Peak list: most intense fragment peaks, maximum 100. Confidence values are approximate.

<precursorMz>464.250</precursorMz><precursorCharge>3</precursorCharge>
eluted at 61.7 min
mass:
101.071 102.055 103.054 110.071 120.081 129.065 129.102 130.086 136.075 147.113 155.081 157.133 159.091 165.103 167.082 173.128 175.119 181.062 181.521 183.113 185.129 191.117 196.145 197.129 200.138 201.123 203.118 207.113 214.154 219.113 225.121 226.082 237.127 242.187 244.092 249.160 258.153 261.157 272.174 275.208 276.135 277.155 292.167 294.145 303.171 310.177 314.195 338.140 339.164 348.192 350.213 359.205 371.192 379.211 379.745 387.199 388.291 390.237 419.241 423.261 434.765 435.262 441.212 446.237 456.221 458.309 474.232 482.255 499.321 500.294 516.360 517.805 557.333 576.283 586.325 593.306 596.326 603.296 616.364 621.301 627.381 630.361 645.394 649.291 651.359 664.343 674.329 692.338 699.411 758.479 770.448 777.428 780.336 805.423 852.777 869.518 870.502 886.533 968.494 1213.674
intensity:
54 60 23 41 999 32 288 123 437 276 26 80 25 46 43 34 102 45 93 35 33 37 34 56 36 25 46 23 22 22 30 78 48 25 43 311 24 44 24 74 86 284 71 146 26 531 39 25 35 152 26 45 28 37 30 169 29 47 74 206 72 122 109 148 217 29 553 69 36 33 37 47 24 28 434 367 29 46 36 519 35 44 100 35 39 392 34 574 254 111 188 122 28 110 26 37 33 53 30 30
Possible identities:
1. RTESFALYIYK | very high, 99%
PTMs: none | Molecular formula: C66H99N15O18 | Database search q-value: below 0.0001 | Protein: Histone H2B (TGME49_209910, A0A125YMF5) | Protein positions: 30-40 | Measured neutral mass: 1389.728 Da
Matched peaks:
102.055 Imm-E
120.081 Imm-F
129.102 y1-18
130.086 y1-17
136.075 Imm-Y
147.113 y1
157.133 internal AL-28
185.129 internal AL
191.117 internal FA-28
219.113 internal FA
249.160 internal LY-28
258.153 b2
277.155 internal LY
292.167 y2-18
310.177 y2
348.192 internal ALY
359.205 a3
387.199 b3
390.237 internal LYI
423.261 y3
446.237 a4
456.221 b4-18
474.232 b4
586.325 y4
593.306 a5
603.296 b5-18
621.301 b5
664.343 a6
674.329 b6-18
692.338 b6
699.411 y5
770.448 y6
777.428 a7
805.423 b7
968.494 b8

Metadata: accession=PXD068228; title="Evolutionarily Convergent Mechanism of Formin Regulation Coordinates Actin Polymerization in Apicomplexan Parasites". Organism(s): Toxoplasma gondii ME49. The protease here was trypsin. Mass spectrometer: Orbitrap Eclipse.